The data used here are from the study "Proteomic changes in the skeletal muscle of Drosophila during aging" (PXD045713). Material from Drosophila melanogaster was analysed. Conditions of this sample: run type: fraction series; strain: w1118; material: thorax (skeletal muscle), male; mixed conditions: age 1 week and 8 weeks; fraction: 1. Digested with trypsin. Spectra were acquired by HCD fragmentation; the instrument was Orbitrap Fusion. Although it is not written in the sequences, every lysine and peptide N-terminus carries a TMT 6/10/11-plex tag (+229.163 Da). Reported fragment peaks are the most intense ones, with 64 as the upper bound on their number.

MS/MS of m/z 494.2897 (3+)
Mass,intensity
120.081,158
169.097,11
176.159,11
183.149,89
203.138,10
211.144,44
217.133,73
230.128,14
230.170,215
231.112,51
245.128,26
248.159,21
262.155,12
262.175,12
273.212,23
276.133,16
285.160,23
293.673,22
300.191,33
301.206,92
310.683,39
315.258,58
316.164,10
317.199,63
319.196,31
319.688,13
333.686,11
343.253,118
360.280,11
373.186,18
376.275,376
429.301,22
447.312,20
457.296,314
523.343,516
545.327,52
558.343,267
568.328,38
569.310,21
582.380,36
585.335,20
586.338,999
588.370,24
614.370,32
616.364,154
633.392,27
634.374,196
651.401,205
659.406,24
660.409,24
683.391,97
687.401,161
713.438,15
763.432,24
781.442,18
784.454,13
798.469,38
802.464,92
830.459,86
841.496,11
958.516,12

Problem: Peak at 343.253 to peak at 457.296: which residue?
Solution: The gap comes to 114.043. The residue that fits is asparagine (N), residue mass 114.043.

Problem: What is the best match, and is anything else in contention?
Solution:
#1 INEPFQFK [99%]

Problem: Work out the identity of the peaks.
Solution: 120.081 [imm F], 217.133 [internal PF-CO], 230.170 [intact tag], 245.128 [internal PF], 262.175 [y(2)++], 276.133 [internal FQ], 315.258 [a(1)], 343.253 [b(1)], 373.186 [internal PFQ], 376.275 [y(1)], 429.301 [a(2)], 457.296 [b(2)], 523.343 [y(2)], 558.343 [a(3)], 568.328 [b(3)-H2O], 569.310 [b(3)-NH3], 586.338 [b(3)], 633.392 [y(3)-H2O], 634.374 [y(3)-NH3], 651.401 [y(3)], 683.391 [b(4)], 781.442 [y(4)-NH3], 798.469 [y(4)], 802.464 [a(5)], 830.459 [b(5)], 958.516 [b(6)]

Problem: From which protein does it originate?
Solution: Stretchin-Mlck, isoform U (Strn-Mlck, A0A0B4KG35), residues 550 to 557.

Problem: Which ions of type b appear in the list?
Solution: b1, b2, b3, b4, b5 and b6.